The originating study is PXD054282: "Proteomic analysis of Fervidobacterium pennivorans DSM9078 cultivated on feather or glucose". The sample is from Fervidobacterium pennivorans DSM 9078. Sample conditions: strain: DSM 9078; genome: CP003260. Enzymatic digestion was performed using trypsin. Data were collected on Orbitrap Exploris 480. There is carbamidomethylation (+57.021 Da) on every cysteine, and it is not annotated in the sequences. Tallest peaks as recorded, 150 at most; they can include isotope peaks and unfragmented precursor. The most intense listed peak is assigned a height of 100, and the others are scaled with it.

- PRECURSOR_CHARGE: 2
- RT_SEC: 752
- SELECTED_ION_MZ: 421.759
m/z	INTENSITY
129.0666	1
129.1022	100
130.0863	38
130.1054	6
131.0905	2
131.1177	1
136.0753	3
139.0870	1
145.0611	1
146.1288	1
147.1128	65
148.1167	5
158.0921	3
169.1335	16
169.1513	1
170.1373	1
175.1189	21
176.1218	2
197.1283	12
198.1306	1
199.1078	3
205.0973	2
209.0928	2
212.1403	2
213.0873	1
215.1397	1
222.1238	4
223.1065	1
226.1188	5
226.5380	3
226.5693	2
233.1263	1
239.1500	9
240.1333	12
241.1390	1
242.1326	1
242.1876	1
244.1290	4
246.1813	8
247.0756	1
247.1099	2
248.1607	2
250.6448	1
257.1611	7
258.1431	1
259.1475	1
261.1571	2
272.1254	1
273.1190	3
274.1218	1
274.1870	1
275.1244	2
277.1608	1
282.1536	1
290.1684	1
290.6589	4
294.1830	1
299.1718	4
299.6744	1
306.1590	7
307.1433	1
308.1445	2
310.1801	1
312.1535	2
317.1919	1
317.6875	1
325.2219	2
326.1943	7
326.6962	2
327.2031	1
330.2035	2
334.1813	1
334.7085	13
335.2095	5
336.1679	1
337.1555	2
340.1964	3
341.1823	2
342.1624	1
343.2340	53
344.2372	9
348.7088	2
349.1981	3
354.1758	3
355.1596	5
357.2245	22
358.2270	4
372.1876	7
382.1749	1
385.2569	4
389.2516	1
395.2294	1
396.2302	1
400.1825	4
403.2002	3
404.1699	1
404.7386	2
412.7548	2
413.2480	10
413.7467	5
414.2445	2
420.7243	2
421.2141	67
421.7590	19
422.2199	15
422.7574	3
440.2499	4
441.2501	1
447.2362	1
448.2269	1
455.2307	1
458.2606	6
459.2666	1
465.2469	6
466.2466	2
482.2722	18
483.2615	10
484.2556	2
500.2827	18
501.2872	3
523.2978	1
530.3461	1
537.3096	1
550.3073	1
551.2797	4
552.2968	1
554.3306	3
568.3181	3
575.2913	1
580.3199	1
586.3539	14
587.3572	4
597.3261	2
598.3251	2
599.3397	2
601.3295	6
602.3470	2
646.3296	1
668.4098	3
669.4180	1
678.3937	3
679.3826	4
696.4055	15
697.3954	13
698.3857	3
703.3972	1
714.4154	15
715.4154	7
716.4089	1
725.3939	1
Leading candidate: KQKDPVK
Confidence: very high, 99%
PTMs: none | Molecular formula: C37H67N11O11 | Calculated monoisotopic mass: 841.5022 Da | Intensity explained: 63% | Cleavages seen: 6 of 6 | From protein: ABC-type dipeptide transport system, periplasmic component (Ferpe_1462, H9UDD8) | Protein's organism: Fervidobacterium pennivorans | Order not shown by the fragments: none
Ion assignments: 147.1128 y1 | 246.1813 y2 | 343.2340 y3 | 458.2606 y4 | 586.3539 y5 | 714.4154 y6 | 257.1611 b2 | 385.2569 b3 | 500.2827 b4 | 250.6448 b4²⁺ | 299.1718 b5²⁺ | 696.4055 b6 | 348.7088 b6²⁺ | 129.1022 y1-H2O | 130.0863 y1-NH3 | 325.2219 y3-H2O | 440.2499 y4-H2O | 349.1981 y6-NH3²⁺ | 239.1500 b2-H2O | 240.1333 b2-NH3 | 482.2722 b4-H2O | 483.2615 b4-NH3 | 242.1326 b4-NH3²⁺ | 290.1684 b5-H2O²⁺ | 290.6589 b5-NH3²⁺ | 678.3937 b6-H2O | 679.3826 b6-NH3 | 340.1964 b6-NH3²⁺ | 668.4098 a6 | 412.7548 parent-H2O²⁺ | 413.2480 parent-NH3²⁺ | 421.7590 parent²⁺ | 169.1335 internal PV-CO | 197.1283 internal PV | 213.0873 internal DP | 244.1290 internal KD | 312.1535 internal DPV | 341.1823 internal KDP | 372.1876 internal QKD | 130.1054 y1-H2O+i | 131.0905 y1-NH3+i | 148.1167 y1+i | 170.1373 internal PV-CO+i | 198.1306 internal PV+i | 241.1390 b2-NH3+i | 299.6744 b5²⁺+i | 344.2372 y3+i | 413.7467 parent-NH3²⁺+i | 414.2445 parent-NH3²⁺+2i | 441.2501 y4-H2O+i | 459.2666 y4+i | 501.2872 b4+i | 587.3572 y5+i | 669.4180 a6+i | 715.4154 y6+i